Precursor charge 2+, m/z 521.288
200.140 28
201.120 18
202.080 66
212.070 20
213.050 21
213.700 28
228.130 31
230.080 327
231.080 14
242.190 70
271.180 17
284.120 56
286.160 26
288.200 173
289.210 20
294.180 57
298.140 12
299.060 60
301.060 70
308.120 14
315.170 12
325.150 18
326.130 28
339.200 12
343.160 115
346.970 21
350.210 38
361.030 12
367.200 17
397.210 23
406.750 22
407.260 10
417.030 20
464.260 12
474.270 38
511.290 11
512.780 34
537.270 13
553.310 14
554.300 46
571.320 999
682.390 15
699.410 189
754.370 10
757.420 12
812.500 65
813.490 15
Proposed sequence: NDLKPGELR
Confidence: very high
Mods: none
Formula: C44H76N14O15
Share of listed intensity explained: 79%
Backbone bonds with an ion: 6 of 8
Protein: Cytochrome c oxidase subunit 2 (Mt-co2, P00406)
Position in protein: 126-134
Taxon: Rattus norvegicus
Neutral mass: 1040.561 Da
Termini: one end was not made by the enzyme
Residues whose order the peaks leave open: G6-E7, L8-R9
Annotation:
* 288.20 = y2
* 474.27 = y4
* 571.32 = y5
* 286.16 = y5^2
* 699.41 = y6
* 350.21 = y6^2
* 812.50 = y7
* 406.75 = y7^2
* 464.26 = y8^2
* 230.08 = b2
* 343.16 = b3
* 754.37 = b7
* 271.18 = y2-NH3
* 553.31 = y5-H2O
* 554.30 = y5-NH3
* 682.39 = y6-NH3
* 212.07 = b2-H2O
* 213.05 = b2-NH3
* 325.15 = b3-H2O
* 326.13 = b3-NH3
* 202.08 = a2
* 315.17 = a3
* 512.78 = p-NH3^2
* 397.21 = int. PGEL

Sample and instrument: This sample is of Rattus norvegicus origin. Digestion: trypsin. What were the spectra measured on? Q Exactive HF-X.